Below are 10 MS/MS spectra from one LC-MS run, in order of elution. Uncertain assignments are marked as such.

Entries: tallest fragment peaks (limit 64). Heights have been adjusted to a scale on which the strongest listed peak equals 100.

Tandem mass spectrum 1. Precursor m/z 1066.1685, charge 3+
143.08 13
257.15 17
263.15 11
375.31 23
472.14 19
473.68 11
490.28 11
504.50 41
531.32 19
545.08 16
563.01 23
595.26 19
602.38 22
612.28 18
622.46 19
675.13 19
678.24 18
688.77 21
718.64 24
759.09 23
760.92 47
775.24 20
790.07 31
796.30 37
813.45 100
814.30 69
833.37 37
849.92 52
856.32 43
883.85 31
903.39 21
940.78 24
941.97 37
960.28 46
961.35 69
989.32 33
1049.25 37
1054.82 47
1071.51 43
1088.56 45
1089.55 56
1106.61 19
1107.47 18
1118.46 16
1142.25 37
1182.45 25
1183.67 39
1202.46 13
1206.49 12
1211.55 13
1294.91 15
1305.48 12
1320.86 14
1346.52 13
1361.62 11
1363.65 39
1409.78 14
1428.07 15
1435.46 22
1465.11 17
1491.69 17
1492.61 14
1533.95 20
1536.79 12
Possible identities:
#1 ITQQGERPPPTTTQDDNDIQGGGGQNDISR as its M+1 isotope: very low
#2 ITQQGERPPPTTTQ[Deamidated]DDNDIQGGGGQNDISR: very low
#3 ITQQGERPPPTTTQDDNDIQGGGGQN[Deamidated]DISR: very low
#4 ITQQGERPPPTTTQDDN[Deamidated]DIQGGGGQNDISR: very low
Labelled peaks for the first candidate:
375.31	y3
490.28	y4
903.39	y9
960.28	y10
1088.56	y11
545.08	y11(2+)
813.45	b7
504.50	b9(2+)
883.85	b16(2+)
940.78	b17(2+)
1054.82	b19(2+)
1118.46	b20(2+)

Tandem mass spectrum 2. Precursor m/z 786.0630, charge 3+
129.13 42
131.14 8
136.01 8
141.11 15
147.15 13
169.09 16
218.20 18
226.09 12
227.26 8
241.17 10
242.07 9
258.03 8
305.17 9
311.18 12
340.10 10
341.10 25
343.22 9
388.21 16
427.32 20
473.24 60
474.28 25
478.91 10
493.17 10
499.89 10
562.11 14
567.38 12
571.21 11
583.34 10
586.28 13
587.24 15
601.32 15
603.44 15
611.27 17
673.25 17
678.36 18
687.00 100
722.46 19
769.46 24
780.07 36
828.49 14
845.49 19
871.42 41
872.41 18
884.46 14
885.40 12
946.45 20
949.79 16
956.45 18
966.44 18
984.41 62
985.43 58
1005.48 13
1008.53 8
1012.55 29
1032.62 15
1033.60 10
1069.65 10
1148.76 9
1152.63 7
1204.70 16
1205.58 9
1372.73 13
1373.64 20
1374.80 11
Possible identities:
#1 KTGSPGAGGTGIPAGNSTGN[Deamidated]SLPASAK: fairly high
Modified residues: deamidation on N20
Molecular formula: C97H162N30O38
Taxon: Xenopus laevis
Stretches of unproven order: K1-G11, P13-A14, G15-S17, G19-N20, P23-A24
Labelled peaks:
147.15	y1
218.20	y2
305.17	y3
473.24	y5
586.28	y6
673.25	y7
845.49	y9
946.45	y10
1204.70	y13
1372.73	y15
687.00	y15(2+)
871.42	b11
984.41	b12
1152.63	b14
129.13	y1-18
828.49	y9-17
966.44	b12-18
956.45	a12
780.07	precursor-18(3+)
474.28	y5+i
872.41	b11+i
1205.58	y13+i

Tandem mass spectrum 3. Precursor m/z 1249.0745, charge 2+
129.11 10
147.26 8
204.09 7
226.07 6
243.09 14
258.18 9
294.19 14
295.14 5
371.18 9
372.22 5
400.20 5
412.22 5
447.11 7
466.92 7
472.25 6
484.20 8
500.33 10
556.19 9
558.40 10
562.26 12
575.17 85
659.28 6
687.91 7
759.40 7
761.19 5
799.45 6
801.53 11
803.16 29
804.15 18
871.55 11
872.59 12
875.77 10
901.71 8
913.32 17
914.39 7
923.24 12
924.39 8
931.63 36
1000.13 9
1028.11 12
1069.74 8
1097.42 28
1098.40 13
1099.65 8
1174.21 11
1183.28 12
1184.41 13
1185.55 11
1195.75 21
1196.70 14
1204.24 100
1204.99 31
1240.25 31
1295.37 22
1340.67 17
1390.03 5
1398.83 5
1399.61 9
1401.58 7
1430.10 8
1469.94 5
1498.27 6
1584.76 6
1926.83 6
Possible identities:
#1 NQQEASVEKEQQPSPEMFDFK as its M+1 isotope: fairly high
Modified residues: none
Molecular formula: C107H162N28O39S
Stretches of unproven order: N1-Q2, A5-Q12, P15-M17, F18-D19
Labelled peaks:
147.26	y1
294.19	y2
556.19	y4
913.32	y7
1000.13	y8
1097.42	y9
243.09	b2
371.18	b3
500.33	b4
1399.61	b12
129.11	y1-18
799.45	y6-17
226.07	b2-17
472.25	a4
914.39	y7+i
1098.40	y9+i

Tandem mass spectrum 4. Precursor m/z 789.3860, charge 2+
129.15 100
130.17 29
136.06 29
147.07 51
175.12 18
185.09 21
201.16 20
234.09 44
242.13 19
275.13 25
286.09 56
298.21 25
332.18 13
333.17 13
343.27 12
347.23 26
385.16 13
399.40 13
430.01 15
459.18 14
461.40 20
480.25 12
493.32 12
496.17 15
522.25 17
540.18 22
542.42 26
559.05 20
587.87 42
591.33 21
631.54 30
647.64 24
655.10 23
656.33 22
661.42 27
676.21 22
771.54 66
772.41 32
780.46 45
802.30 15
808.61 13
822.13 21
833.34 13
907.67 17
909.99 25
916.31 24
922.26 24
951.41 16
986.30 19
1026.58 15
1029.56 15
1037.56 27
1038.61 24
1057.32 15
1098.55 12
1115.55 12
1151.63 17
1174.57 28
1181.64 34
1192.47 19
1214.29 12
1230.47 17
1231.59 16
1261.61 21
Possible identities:
#1 DSLSHDFNSLNLSK as its M+1 isotope: high
Modified residues: none
Molecular formula: C67H105N19O25
Stretches of unproven order: D1-L3, S9-N11
Labelled peaks:
147.07	y1
234.09	y2
347.23	y3
661.42	y6
1037.56	y9
1174.57	y10
587.87	y10(2+)
1261.61	y11
631.54	y11(2+)
540.18	b5
655.10	b6
802.30	b7
916.31	b8
1230.47	b11
129.15	y1-18
185.09	b2-18
385.16	b4-18
522.25	b5-18
986.30	b9-17
175.12	a2
1231.59	b11+i

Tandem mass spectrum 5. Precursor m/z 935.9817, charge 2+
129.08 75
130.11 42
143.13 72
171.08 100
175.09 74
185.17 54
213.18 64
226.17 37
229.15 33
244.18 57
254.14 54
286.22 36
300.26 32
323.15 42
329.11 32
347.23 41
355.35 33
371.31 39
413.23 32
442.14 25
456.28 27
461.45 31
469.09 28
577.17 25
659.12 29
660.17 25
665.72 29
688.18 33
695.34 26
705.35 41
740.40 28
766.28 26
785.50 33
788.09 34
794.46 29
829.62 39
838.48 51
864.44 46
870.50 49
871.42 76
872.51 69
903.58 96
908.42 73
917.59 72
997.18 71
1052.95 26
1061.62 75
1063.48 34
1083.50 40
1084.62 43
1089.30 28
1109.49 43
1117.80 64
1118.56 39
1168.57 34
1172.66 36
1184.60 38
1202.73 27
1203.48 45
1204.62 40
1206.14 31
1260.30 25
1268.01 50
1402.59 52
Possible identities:
#1 IVAGGAW[Dioxidation]TYNTTSAVTVK: fairly high
Modified residues: dioxidation on W7
Molecular formula: C83H131N21O28
Stretches of unproven order: I1-V2, G5-A6, Y9-T11, T12-V15, T16-K18
Labelled peaks:
347.23	y3
705.35	y7
1083.50	y10
1184.60	y11
1402.59	y12
766.28	y14(2+)
794.46	y15(2+)
213.18	b2
469.09	b6
129.08	y1-18
323.15	b4-18
185.17	a2

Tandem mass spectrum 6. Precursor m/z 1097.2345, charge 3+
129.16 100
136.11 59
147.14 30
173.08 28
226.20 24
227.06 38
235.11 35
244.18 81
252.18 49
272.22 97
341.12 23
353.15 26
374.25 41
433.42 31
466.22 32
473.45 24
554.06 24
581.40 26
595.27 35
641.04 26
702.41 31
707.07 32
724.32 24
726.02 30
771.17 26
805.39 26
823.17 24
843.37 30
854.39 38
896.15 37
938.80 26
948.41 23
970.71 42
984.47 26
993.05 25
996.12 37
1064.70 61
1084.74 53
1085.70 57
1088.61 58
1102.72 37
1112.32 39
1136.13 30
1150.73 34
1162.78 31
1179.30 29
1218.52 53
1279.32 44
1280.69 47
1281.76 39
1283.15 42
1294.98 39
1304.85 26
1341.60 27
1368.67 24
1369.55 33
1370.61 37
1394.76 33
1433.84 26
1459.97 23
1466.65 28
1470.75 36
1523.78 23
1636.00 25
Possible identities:
#1 NHTIEMKPPLSAQQSECNPVGALQELVVQK as its M+1 isotope: high
Modified residues: none
Molecular formula: C141H234N40O46S2
Stretches of unproven order: N1-H2, M6-K7, P8-L10, S11-Q13, Q14-C17, P19-V20, G21-L23, Q24-L26, V28-Q29
Labelled peaks:
147.14	y1
374.25	y3
473.45	y4
843.37	y7
1084.74	y10
1280.69	y12
641.04	y12(2+)
1394.76	y13
1064.70	y20(2+)
1218.52	y23(2+)
252.18	b2
353.15	b3
466.22	b4
595.27	b5
854.39	b7
581.40	b10(2+)
724.32	b13(2+)
948.41	b17(2+)
129.16	y1-18
1459.97	y27-18(2+)
823.17	b15-18(2+)
996.12	b18-18(2+)
805.39	y15-17(2+) or y15-18(2+)
1281.76	y12+i

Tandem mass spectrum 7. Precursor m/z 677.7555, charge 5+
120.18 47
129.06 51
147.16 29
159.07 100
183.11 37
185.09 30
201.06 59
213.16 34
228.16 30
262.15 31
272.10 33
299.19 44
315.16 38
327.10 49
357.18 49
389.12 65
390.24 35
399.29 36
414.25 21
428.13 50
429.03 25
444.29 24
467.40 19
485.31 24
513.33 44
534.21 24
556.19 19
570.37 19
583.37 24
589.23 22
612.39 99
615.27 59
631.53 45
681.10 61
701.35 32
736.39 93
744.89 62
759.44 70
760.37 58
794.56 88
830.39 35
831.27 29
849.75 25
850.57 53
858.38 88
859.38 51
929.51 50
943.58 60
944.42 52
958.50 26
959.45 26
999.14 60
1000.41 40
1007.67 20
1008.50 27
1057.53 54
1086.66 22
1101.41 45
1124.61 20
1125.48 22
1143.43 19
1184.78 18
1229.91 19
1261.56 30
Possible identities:
#1 KTAVLVFPASAVWQGLQVQVGCHSDDLGSKDK as its M+1 isotope: high
Modified residues: none
Molecular formula: C150H239N41O46S
Taxon: Xenopus laevis
Stretches of unproven order: K1-L5, P8-V12, G15-L16, V18-V20, G21-C22, H23-L27, G28-K30
Labelled peaks:
147.16	y1
262.15	y2
534.21	y5
1101.41	y10
1261.56	y12
794.56	y15(2+)
858.38	y16(2+)
943.58	y18(2+)
1007.67	y19(2+)
513.33	b5
612.39	b6
759.44	b7
1184.78	b12
129.06	y1-18
485.31	a5
120.18	imm(F)
159.07	imm(W)

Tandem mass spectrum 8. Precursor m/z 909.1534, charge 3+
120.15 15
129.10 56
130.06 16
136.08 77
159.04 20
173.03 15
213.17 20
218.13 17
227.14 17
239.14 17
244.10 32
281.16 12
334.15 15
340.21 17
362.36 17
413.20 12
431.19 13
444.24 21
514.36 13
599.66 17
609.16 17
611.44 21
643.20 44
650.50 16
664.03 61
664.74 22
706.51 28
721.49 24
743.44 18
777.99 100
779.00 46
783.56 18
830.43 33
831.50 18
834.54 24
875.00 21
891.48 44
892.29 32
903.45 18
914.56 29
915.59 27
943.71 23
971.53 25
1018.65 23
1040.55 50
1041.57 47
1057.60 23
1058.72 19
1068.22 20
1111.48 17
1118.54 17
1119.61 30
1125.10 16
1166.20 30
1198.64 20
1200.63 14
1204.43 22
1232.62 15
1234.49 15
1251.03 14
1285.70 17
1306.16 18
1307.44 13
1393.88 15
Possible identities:
#1 IGYFSQHHIDQLDLNISAVELLAK as its M+1 isotope: high
Modified residues: none
Molecular formula: C124H194N32O37
Stretches of unproven order: G2-Y3, F4-D10, A18-E20, A23-K24
Labelled peaks:
218.13	y2
444.24	y4
743.44	y7
830.43	y8
943.71	y9
1057.60	y10
1285.70	y12
643.20	y12(2+)
1306.16	y23(2+)
334.15	b3
1198.64	b10
664.03	b11(2+)
777.99	b13(2+)
834.54	b14(2+)
891.48	b15(2+)
129.10	y1-18
1040.55	y10-17
120.15	imm(F)
136.08	imm(Y)
831.50	y8+i
1058.72	y10+i

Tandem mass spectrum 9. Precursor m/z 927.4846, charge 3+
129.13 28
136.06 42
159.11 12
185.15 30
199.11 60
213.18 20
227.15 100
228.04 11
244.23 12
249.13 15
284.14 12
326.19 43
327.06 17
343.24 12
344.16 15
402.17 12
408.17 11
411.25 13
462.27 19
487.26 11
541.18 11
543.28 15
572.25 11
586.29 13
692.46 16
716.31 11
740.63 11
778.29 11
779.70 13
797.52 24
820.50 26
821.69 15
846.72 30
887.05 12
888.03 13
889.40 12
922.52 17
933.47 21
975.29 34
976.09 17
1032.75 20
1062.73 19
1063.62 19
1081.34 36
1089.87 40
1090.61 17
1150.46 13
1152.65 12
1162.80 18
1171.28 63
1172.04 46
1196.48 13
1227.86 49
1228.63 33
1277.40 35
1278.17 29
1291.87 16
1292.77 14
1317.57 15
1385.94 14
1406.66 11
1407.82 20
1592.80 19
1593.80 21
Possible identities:
#1 LIVLYNDGAEVWDTKEIQMVSSLR as its M+1 isotope: high
Modified residues: none
Molecular formula: C124H199N31O39S
Taxon: Xenopus laevis
Stretches of unproven order: G8-E10, D13-E16, M19-V20, S21-R24
Labelled peaks:
462.27	y4
692.46	y6
820.50	y7
933.47	y8
1406.66	y12
1592.80	y13
846.72	y14(2+)
975.29	y17(2+)
1032.75	y18(2+)
1089.87	y19(2+)
1171.28	y20(2+)
1227.86	y21(2+)
1277.40	y22(2+)
227.15	b2
326.19	b3
716.31	b6
543.28	y5-18
199.11	a2
136.06	imm(Y)
159.11	imm(W)
821.69	y7+i
1593.80	y13+i

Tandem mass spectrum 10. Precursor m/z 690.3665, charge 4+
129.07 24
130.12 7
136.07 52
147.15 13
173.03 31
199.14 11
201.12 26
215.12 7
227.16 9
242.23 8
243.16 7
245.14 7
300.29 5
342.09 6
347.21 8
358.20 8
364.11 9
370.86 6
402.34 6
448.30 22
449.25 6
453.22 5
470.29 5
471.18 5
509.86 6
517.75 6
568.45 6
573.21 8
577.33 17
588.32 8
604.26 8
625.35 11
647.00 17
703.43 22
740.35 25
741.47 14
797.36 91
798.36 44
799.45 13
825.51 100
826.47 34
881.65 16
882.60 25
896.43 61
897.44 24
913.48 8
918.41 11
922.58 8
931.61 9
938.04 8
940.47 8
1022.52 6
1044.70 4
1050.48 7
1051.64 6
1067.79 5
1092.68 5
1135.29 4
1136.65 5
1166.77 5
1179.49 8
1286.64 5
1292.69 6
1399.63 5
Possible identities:
#1 SLYSDKEKVEIIEDLVVGYETSLK as its M+1 isotope: high
Modified residues: none
Molecular formula: C124H201N27O43
Stretches of unproven order: S1-L2, S4-V9, E13-D14, L15-V16, S22-L23
Labelled peaks:
147.15	y1
347.21	y3
448.30	y4
577.33	y5
740.35	y6
370.86	y6(2+)
797.36	y7
896.43	y8
201.12	b2
364.11	b3
1050.48	b9
1179.49	b10
1292.69	b11
647.00	b11(2+)
703.43	b12(2+)
825.51	b14(2+)
931.61	b16(2+)
129.07	y1-18
242.23	y2-18
922.58	b16-18(2+)
173.03	a2
1022.52	a9
136.07	imm(Y)
449.25	y4+i
741.47	y6+i
798.36	y7+i
897.44	y8+i
1051.64	b9+i

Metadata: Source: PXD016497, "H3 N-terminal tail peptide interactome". This one is from Xenopus laevis. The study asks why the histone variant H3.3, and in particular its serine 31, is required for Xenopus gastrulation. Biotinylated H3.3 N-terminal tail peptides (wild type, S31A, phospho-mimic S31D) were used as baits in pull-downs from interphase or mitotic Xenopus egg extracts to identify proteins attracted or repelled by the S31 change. Streptavidin beads carrying biotinylated H3.3 tail peptides incubated with interphase or mitotic egg extracts, washed, on-bead trypsin/LysC digestion, C18 StageTip desalting; RSLCnano nanoLC coupled to an Orbitrap Fusion Tribrid; Sequest HF search (Proteome Discoverer). Experimental condition: material: egg extract; extract: biotinylated H3.3 N-terminal tail peptide pull-down, streptavidin beads. Digestion: trypsin. The spectra were recorded with HCD fragmentation. Expect fragment mass errors of up to 0.5 m/z.